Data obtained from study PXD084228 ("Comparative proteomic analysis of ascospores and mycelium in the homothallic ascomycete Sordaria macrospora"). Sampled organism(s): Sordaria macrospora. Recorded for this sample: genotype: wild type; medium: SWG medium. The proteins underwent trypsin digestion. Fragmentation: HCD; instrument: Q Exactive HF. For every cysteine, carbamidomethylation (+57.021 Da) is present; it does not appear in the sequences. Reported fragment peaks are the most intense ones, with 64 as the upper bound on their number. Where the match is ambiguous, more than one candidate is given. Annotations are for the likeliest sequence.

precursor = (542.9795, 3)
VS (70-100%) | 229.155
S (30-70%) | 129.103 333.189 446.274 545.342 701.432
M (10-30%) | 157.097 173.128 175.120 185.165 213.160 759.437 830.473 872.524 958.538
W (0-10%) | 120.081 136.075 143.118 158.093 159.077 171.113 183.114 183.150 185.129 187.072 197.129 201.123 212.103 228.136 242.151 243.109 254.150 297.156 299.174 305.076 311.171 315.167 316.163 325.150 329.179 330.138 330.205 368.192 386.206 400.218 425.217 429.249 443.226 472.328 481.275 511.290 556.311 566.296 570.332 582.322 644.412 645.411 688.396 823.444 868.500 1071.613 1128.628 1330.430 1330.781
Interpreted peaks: [(175.12, "y1 +R"), (333.19, "y3 +GT"), (446.27, "y4 +L"), (545.34, "y5 +V"), (644.41, "y6 +V"), (701.43, "y7 +G"), (830.47, "y8 +E"), (958.54, "y10 +GA"), (1071.61, "y11 +L"), (1128.63, "y12 +G"), (157.10, "b2 +GV"), (228.14, "b3 +A"), (315.17, "b4 +S"), (386.21, "b5 +A"), (556.31, "b7 +LG"), (158.09, "y1-NH3"), (316.16, "y3-NH3"), (429.25, "y4-NH3"), (297.16, "b4-H2O"), (368.19, "b5-H2O"), (481.28, "b6-H2O"), (129.10, "a2"), (143.12, "int(VA-CO)"), (159.08, "int(AS)"), (171.11, "int(VA)"), (185.13, "int(AL)"), (185.17, "int(VL-CO)"), (187.07, "int(EG)"), (213.16, "int(VL)"), (242.15, "int(ALG)"), (299.17, "int(GLGA)")]
Suggested sequence: GVASALGLGAEGVVLGTR
Confidence: near certain
Molecular formula: C70H123N21O23
Monoisotopic mass: 1625.9101 Da
Precursor mass error: +4.1 ppm
Intensity explained: 61%
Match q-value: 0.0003
Source protein: Nitronate monooxygenase domain-containing protein (SMACR_06122, A0A8S8ZWE9)